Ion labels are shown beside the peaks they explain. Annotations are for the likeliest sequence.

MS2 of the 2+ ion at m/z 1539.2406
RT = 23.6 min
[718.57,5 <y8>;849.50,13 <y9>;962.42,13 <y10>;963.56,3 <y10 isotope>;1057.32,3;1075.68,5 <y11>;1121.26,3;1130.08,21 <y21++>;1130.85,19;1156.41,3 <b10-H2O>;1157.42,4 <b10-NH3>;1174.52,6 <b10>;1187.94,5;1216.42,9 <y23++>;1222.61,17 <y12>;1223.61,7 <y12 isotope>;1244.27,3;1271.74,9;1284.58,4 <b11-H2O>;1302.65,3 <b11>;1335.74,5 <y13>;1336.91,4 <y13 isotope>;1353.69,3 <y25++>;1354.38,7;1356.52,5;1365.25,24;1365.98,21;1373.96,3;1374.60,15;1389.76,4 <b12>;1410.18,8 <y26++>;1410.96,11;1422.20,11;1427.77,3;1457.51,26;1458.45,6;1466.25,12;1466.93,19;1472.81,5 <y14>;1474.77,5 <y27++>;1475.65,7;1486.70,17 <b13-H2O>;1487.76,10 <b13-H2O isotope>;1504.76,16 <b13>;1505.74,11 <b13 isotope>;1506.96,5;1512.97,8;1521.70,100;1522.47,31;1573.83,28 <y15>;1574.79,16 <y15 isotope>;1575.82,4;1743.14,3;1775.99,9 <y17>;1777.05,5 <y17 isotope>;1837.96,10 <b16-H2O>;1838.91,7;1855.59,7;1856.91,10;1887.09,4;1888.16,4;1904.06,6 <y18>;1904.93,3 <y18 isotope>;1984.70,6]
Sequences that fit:
1. EELFQGDAFHQSDTHIFIIMGASGDLAK: 99%
Elemental formula: C137H205N35O44S
Theoretical neutral mass: 3076.4600 Da
Precursor neutral mass: 3076.467 Da

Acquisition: The sample is from Homo sapiens. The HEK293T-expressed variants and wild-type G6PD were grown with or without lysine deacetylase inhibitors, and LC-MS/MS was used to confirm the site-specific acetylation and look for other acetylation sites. Sample conditions: strain: HEK293T; material: Flag-immunopurified G6PD from cells; genotype: wild-type G6PD; extract: in-gel trypsin digest of G6PD band. The digesting enzyme was trypsin. The spectra come from LTQ Orbitrap, and fragmentation was by CID. Fragment tolerance: 0.5 m/z.